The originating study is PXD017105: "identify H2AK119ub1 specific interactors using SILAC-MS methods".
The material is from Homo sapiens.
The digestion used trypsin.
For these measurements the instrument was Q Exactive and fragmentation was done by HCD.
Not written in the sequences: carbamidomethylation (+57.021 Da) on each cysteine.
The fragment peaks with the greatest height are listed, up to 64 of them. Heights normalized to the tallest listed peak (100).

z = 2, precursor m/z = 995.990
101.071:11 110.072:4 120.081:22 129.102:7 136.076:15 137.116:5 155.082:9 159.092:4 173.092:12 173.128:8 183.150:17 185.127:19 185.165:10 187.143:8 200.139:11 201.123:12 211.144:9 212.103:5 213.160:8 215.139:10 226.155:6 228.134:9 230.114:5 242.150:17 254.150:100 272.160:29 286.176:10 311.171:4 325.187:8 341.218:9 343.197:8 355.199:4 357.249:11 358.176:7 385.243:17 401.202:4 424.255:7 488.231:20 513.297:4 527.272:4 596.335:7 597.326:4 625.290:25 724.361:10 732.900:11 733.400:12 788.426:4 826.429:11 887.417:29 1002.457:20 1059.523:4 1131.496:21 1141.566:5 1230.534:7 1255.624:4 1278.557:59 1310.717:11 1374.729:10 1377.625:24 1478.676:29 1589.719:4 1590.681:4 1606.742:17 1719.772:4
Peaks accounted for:
185.13,y1 +R(+10)
401.20,y3 +SE
488.23,y4 +S
625.29,y5 +H
724.36,y6 +V
887.42,y7 +Y
1002.46,y8 +D
1131.50,y9 +E
1278.56,y10 +F
1377.63,y11 +V
1478.68,y12 +T
1606.74,y13 +Q
173.09,b2 +AT
272.16,b3 +V
385.24,b4 +L
513.30,b5 +Q
1589.72,y13-NH3
155.08,b2-H2O
254.15,b3-H2O
596.34,b6-H2O
597.33,b6-NH3
357.25,a4
173.13,internal TV-CO
185.17,internal VL-CO
201.12,internal TV
212.10,internal QT-H2O
213.16,internal VL
230.11,internal QT
242.15,internal LQ
325.19,internal LQT-H2O
341.22,internal VLQ
343.20,internal LQT
101.07,imm Q
110.07,imm H
120.08,imm F
136.08,imm Y
Top hit: ATVLQTVFEDYVHSSER(+10) [very high]
Neutral mass: 1989.965 Da | Order taken from the database: A1-T2, S15-E16